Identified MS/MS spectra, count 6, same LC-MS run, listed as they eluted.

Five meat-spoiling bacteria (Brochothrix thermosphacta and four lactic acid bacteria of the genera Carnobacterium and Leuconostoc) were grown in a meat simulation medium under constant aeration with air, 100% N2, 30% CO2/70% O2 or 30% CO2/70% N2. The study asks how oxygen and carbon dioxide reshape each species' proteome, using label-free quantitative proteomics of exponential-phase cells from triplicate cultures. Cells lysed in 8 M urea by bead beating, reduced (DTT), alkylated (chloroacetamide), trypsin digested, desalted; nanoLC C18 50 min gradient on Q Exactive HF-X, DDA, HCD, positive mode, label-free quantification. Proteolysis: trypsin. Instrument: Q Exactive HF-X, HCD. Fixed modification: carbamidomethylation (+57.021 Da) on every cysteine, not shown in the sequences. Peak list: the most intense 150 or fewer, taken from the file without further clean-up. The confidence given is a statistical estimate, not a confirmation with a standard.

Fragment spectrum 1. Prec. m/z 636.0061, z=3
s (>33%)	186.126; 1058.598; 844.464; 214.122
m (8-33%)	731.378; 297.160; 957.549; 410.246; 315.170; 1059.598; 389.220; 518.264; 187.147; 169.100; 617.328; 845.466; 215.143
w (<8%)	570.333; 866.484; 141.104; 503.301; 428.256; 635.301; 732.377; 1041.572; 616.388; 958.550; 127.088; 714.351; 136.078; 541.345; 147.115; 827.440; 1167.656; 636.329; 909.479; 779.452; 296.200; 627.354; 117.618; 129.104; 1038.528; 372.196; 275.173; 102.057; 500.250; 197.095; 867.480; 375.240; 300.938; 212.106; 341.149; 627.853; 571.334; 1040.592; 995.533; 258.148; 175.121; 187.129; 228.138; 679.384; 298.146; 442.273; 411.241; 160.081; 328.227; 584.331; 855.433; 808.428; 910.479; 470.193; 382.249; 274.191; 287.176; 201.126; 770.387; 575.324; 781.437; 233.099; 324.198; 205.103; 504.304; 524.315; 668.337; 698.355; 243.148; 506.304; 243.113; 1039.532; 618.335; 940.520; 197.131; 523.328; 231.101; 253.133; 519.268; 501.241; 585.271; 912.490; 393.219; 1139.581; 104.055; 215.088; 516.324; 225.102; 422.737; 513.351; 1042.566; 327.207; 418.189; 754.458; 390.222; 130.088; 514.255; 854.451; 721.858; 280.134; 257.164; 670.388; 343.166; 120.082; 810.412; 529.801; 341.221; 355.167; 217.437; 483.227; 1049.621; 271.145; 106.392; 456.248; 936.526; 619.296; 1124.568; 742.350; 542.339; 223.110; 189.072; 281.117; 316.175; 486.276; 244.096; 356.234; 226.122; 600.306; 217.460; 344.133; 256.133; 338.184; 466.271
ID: NKIDVPNEESYIQTVR picked at isotope +1
Estimated confidence: 90%
Explained intensity: 8%; Bond coverage: 12 of 15; Protein's organism: Carnobacterium divergens; Observed mass: 1904.996 Da (M+1 peak)
Ions assigned: 102.06: immonium E; 136.08: immonium Y; 175.12: y1; 226.12: b2-NH3; 243.15: b2; 257.16: y2-NH3; 274.19: y2; 356.23: b3; 375.24: y3; 486.28: y4-NH3; 503.30: y4; 504.30: y4 13C; 542.34: a5; 570.33: b5; 571.33: b5 13C; 616.39: y5; 668.34: y11 2+; 779.45: y6; 781.44: b7; 866.48: y7; 867.48: y7 13C; 995.53: y8; 1124.57: y9

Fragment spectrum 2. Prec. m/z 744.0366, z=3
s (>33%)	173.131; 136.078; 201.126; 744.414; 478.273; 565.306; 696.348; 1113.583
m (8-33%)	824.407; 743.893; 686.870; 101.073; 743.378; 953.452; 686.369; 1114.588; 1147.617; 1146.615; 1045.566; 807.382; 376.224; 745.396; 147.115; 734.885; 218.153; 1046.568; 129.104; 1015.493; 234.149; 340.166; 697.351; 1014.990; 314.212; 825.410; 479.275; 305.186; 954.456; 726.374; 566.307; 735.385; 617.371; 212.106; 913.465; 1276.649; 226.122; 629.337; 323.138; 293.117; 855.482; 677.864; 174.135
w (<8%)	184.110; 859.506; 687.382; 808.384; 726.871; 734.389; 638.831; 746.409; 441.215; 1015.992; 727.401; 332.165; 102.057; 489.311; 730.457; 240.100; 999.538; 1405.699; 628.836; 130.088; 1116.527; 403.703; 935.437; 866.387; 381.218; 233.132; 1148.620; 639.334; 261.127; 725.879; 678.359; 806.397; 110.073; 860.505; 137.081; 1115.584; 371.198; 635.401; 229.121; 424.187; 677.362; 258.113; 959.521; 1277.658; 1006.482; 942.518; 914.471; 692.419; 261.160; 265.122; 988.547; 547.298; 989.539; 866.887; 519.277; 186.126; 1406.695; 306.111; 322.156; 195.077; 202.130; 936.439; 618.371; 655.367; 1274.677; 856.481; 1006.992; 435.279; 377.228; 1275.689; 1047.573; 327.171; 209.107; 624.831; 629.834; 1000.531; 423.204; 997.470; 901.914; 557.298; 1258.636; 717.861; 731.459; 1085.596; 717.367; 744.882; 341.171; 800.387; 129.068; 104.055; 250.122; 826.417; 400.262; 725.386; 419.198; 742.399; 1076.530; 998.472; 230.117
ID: TVILAHGYSGNYEQMSPYAK picked at isotope +1
Estimated confidence: 99%
Explained intensity: 59%; Bond coverage: 18 of 19; Protein's organism: Carnobacterium divergens; Observed mass: 2229.088 Da (M+1 peak)
Ions assigned: 101.07: immonium Q; 102.06: immonium E; 104.06: immonium M; 110.07: immonium H; 129.10: y1-H2O; 130.09: y1-NH3; 136.08: immonium Y; 137.08: immonium Y 13C; 147.12: y1; 173.13: a2; 174.14: a2 13C; 201.13: b2; 202.13: b2 13C; 209.11: int AH; 218.15: y2; 230.12: int EQ-CO; 233.13: int PY-CO; 240.10: int EQ-H2O; 258.11: int EQ; 261.13: int PY; 265.12: int YE-CO; 293.12: int YE; 314.21: b3; 332.17: int PYA; 340.17: y6-NH3 2+; 381.22: y3; 403.70: y7-H2O 2+; 419.20: int SPYA; 435.28: int ILAH; 478.27: y4; 479.28: y4 13C; 547.30: y5-H2O; 557.30: b11 2+; 565.31: y5; 566.31: y5 13C; 635.40: b6; 638.83: b12 2+; 639.33: b12 2+ 13C; 692.42: b7; 696.35: y6; 697.35: y6 13C; 806.40: y7-H2O; 807.38: y7-NH3; 808.38: y7-NH3 13C; 824.41: y7; 825.41: y7 13C; 826.42: y7 13C2; 855.48: b8; 856.48: b8 13C; 866.39: y15 2+; 866.89: y15 2+ 13C; 901.91: y16 2+; 935.44: y8-H2O; 936.44: y8-H2O 13C; 942.52: b9; 953.45: y8; 954.46: y8 13C; 997.47: b18-H2O 2+; 999.54: b10; 1006.48: b18 2+; 1006.99: b18 2+ 13C; 1014.99: y18 2+; 1015.49: y18 2+ 13C; 1015.99: y18 2+ 13C2; 1113.58: b11; 1114.59: b11 13C; 1115.58: b11 13C2; 1116.53: y9; 1258.64: b12-H2O; 1276.65: b12; 1277.66: b12 13C; 1405.70: b13; 1406.70: b13 13C

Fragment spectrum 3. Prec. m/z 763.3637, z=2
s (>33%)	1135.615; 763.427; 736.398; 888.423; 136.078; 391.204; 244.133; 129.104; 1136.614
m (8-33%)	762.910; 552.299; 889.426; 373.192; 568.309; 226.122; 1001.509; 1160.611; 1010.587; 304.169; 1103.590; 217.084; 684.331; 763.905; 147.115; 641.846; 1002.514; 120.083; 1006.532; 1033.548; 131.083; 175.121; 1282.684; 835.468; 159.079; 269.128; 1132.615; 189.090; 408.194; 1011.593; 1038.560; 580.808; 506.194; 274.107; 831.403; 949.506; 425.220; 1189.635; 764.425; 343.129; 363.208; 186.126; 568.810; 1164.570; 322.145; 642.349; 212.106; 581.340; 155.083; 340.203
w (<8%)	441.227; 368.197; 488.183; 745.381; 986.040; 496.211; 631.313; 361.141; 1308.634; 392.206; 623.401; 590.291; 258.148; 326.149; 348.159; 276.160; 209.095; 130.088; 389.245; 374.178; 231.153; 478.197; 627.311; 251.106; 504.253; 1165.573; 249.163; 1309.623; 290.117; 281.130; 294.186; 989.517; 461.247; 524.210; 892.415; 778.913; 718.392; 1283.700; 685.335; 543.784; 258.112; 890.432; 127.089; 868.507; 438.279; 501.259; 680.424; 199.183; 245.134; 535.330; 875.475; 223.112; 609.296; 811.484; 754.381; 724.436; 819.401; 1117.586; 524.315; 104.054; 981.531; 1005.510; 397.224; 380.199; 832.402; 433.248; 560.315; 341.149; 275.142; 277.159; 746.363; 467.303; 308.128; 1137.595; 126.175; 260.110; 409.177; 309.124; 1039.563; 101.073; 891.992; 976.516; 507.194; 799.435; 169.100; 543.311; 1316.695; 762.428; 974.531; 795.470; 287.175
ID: SEGSYIGFGWHER picked at isotope +1
Estimated confidence: 99%
Explained intensity: 24%; Bond coverage: 11 of 12; Observed mass: 1524.713 Da (M+1 peak)
Ions assigned: 120.08: immonium F; 136.08: immonium Y; 175.12: y1; 189.09: a2; 217.08: b2; 274.11: b3; 290.12: int GSY-H2O; 304.17: y2; 308.13: int GSY; 343.13: b4-H2O; 361.14: b4; 441.23: y3; 496.21: a5; 501.26: y8 2+; 506.19: b5-H2O; 507.19: b5-H2O 13C; 524.21: b5; 609.30: y4-H2O; 627.31: y4; 684.33: y5; 685.34: y5 13C; 831.40: y6; 832.40: y6 13C; 888.42: y7; 889.43: y7 13C; 890.43: y7 13C2; 1001.51: y8; 1002.51: y8 13C; 1164.57: y9; 1165.57: y9 13C; 1308.63: y11

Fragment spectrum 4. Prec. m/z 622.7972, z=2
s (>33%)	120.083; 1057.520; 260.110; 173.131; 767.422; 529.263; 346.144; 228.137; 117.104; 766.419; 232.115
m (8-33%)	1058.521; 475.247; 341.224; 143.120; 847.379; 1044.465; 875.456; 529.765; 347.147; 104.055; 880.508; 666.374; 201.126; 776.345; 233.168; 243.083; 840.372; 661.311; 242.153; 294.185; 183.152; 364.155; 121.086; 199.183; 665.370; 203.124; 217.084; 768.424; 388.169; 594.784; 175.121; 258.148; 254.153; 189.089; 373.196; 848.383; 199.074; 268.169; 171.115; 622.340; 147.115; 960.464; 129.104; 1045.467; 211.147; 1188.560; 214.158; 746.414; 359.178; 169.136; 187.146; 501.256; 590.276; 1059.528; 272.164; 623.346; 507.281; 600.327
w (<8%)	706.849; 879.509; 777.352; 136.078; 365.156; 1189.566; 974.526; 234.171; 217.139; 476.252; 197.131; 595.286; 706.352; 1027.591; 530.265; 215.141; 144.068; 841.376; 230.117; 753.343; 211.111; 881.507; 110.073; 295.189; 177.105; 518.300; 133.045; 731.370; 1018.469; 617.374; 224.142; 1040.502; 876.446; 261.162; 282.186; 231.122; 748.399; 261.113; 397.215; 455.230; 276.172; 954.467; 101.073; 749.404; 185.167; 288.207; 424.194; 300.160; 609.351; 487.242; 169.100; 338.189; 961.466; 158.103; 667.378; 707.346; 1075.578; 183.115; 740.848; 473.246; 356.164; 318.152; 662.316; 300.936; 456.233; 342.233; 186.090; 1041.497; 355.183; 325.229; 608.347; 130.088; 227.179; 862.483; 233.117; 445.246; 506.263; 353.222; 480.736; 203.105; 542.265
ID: SLGFSYDWNR
Estimated confidence: 90%
Explained intensity: 18%; Bond coverage: 7 of 9; Observed mass: 1243.580 Da
Ions assigned: 120.08: immonium F; 121.09: immonium F 13C; 136.08: immonium Y; 173.13: a2; 175.12: y1; 183.12: b2-H2O; 201.13: b2; 258.15: b3; 475.25: y3; 476.25: y3 13C; 590.28: y4; 753.34: y5; 840.37: y6; 841.38: y6 13C; 1044.47: y8; 1045.47: y8 13C

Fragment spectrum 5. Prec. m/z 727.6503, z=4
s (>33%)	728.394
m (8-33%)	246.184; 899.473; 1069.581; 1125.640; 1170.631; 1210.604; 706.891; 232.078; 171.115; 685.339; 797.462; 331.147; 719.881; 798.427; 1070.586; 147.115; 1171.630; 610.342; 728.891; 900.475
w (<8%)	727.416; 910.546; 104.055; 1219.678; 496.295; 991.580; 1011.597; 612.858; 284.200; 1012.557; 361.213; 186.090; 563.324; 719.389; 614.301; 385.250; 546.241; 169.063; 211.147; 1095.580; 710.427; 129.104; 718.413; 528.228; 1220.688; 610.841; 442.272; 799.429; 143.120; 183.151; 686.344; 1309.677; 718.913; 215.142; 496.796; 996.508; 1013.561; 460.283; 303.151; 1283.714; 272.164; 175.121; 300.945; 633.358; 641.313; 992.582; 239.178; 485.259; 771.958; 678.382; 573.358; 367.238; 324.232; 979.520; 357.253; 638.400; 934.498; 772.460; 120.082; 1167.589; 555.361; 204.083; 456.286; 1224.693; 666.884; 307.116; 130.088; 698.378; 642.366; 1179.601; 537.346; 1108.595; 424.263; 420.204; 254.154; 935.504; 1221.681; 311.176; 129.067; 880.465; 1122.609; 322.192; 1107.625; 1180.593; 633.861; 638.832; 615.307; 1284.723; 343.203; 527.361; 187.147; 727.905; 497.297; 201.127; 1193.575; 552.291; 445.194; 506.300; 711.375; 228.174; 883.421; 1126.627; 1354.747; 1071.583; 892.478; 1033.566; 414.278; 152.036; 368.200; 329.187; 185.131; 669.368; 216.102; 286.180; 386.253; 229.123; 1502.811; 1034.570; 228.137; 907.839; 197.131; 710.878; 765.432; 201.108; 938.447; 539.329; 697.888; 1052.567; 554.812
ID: GQGGLTGDAHPYPIPLLPMPIAHGLLDR picked at isotope +1
Estimated confidence: 90%
Explained intensity: 11%; Bond coverage: 7 of 27; Protein's organism: Carnobacterium divergens; Observed mass: 2906.572 Da (M+1 peak)
Ions assigned: 104.06: immonium M; 169.06: b2-NH3; 175.12: y1; 186.09: b2; 496.30: y9 2+; 496.80: y9 2+ 13C; 497.30: y9 2+ 13C2; 610.34: y11 2+; 610.84: y11 2+ 13C; 666.88: y12 2+; 771.96: y14 2+; 772.46: y14 2+ 13C; 907.84: y26 3+; 991.58: y9; 992.58: y9 13C; 1122.61: y10; 1219.68: y11; 1220.69: y11 13C; 1221.68: y11 13C2

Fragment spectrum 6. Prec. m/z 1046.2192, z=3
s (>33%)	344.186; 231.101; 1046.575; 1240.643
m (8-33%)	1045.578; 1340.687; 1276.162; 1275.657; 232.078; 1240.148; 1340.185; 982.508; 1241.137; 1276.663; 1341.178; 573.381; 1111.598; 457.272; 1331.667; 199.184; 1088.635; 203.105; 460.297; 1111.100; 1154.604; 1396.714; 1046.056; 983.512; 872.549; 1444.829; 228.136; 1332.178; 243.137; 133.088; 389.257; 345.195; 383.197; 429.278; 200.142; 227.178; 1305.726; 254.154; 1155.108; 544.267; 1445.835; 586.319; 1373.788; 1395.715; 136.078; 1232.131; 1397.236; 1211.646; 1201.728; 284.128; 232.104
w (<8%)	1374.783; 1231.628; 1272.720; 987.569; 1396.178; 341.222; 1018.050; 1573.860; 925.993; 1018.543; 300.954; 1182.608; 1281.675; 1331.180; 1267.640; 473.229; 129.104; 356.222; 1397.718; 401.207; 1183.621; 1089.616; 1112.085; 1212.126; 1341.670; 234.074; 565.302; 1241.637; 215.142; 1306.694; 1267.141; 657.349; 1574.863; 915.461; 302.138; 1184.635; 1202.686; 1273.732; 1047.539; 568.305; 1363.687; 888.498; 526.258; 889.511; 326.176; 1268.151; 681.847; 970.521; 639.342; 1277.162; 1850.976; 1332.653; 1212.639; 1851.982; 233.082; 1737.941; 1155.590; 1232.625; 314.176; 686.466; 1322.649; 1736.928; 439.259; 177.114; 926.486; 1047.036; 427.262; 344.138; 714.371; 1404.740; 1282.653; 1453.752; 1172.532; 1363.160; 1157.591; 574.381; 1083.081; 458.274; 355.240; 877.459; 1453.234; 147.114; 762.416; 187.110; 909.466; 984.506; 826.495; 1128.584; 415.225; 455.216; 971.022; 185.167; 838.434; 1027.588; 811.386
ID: TELIEAGNSGEALNYEATALTDWILANKK picked at isotope +1
Estimated confidence: 99%
Explained intensity: 67%; Bond coverage: 25 of 28; Protein's organism: Carnobacterium divergens; Observed mass: 3135.636 Da (M+1 peak)
Ions assigned: 129.10: y1-H2O; 136.08: immonium Y; 147.11: y1; 199.18: int LI-CO; 200.14: int LN-CO; 203.11: a2; 215.14: int LT; 227.18: int LI; 228.14: int LN; 231.10: b2; 232.10: b2 13C; 243.14: int EL; 284.13: int EAT-H2O; 302.14: int EAT; 314.18: int IEA; 326.18: b3-H2O; 344.19: b3; 356.22: int ELI; 389.26: y3; 401.21: int ALTD; 427.26: int LIEA; 429.28: a4; 439.26: b4-H2O; 457.27: b4; 458.27: b4 13C; 460.30: y4; 568.31: b5-H2O; 573.38: y5; 574.38: y5 13C; 586.32: b5; 639.34: b6-H2O; 657.35: b6; 686.47: y6; 714.37: b7; 811.39: b8-NH3; 872.55: y7; 915.46: b9; 925.99: y16 2+; 970.52: y8-NH3; 987.57: y8; 1018.05: y18 2+; 1088.64: y9; 1111.10: y20 2+; 1111.60: y20 2+ 13C; 1154.60: y21 2+; 1155.11: y21 2+ 13C; 1172.53: b12; 1201.73: y10; 1211.65: y22 2+; 1231.63: y23-NH3 2+; 1232.13: y23-NH3 2+ 13C; 1232.63: y23-NH3 2+ 13C2; 1240.15: y23 2+; 1240.64: y23 2+ 13C; 1241.14: y23 2+ 13C2; 1241.64: y23 2+ 13C3; 1267.14: y24-NH3 2+; 1267.64: y24-NH3 2+ 13C; 1268.15: y24-NH3 2+ 13C2; 1272.72: y11; 1273.73: y11 13C; 1275.66: y24 2+; 1276.16: y24 2+ 13C; 1276.66: y24 2+ 13C2; 1277.16: y24 2+ 13C3; 1331.18: y25-H2O 2+; 1331.67: y25-NH3 2+; 1332.18: y25-NH3 2+ 13C; 1340.19: y25 2+; 1340.69: y25 2+ 13C; 1341.18: y25 2+ 13C2; 1341.67: y25 2+ 13C3; 1373.79: y12; 1374.78: y12 13C; 1396.71: y26 2+; 1444.83: y13; 1445.84: y13 13C; 1453.23: y27 2+; 1573.86: y14; 1574.86: y14 13C; 1736.93: y15; 1737.94: y15 13C; 1850.98: y16; 1851.98: y16 13C